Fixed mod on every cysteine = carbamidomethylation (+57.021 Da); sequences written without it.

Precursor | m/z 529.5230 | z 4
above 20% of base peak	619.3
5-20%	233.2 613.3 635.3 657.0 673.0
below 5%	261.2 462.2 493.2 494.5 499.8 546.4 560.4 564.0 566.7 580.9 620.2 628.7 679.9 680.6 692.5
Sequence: FIDNELKEASVSHVEIER
Match probability: 0.99
Modifications: none; Calculated monoisotopic mass: 2114.0644 Da; Mass error: -0.7 ppm; Bonds covered: 4 of 17; From protein: Small ribosomal subunit protein uS3 (rpsC, A6QJ86); Protein positions: 41-58; Species: Staphylococcus aureus; Measured neutral mass: 2114.063 Da; Stretches of unproven order: I2-D3, N4-E5, L6-K7, E8-R18
Explained peaks:
| m/z | ion |
|---|---|
| 233.2 | a2 |
| 499.8 | y13^3+ |
| 580.9 | y15^3+ |
| 619.3 | b5 |
| 620.2 | b5 13C |
| 628.7 | y11^2+ |
| 657.0 | y17^3+ |

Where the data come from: Organism of origin: Staphylococcus aureus subsp. aureus str. Newman. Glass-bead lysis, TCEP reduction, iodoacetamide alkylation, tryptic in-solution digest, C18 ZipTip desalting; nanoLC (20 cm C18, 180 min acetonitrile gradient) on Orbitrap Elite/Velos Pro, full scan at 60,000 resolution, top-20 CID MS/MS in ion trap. Experimental condition: strain: Newman; material: cells; medium: chemically defined medium without methionine; treatment: methionine addition after methionine deprivation; dose: 10 mM methionine. Protease: trypsin. The fragment scans are low resolution (about ±0.5 m/z).